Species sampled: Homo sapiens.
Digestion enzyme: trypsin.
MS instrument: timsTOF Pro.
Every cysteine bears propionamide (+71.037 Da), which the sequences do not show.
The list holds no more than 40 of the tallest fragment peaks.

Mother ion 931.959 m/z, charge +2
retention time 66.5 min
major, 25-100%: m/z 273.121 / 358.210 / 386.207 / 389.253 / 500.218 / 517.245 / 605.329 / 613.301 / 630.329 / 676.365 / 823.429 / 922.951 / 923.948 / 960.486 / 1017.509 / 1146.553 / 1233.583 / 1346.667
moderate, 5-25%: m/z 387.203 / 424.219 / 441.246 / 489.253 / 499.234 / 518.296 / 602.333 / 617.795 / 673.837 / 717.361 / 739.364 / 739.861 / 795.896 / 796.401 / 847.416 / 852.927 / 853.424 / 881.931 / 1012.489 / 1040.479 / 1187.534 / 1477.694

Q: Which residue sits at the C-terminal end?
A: Arginine, i.e. R.

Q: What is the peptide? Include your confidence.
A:
  TGNLMISEGHFASETIR | very high, 99%

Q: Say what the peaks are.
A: 273.121 (b3); 358.210 (a4); 386.207 (b4); 389.253 (y3); 489.253 (a5); 499.234 (b5-H2O); 500.218 (b5-NH3); 517.245 (b5); 518.296 (y4); 602.333 (a6); 605.329 (y5); 613.301 (b6-NH3); 630.329 (b6); 673.837 (y12++); 676.365 (y6); 717.361 (b7); 739.364 (y13++); 739.861 (y13++ M+1); 795.896 (y14++); 796.401 (y14++ M+1); 823.429 (y7); 852.927 (y15++); 853.424 (y15++ M+1); 922.951 (prec-H2O++); 960.486 (y8); 1012.489 (a10); 1017.509 (y9); 1040.479 (b10); 1146.553 (y10); 1187.534 (b11); 1233.583 (y11); 1346.667 (y12); 1477.694 (y13)

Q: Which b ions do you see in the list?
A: b3, b4, b5, b6, b7, b10 and b11.

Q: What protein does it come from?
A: Spectrin alpha chain, non-erythrocytic 1 (SPTAN1, Q13813), residues 105 to 121.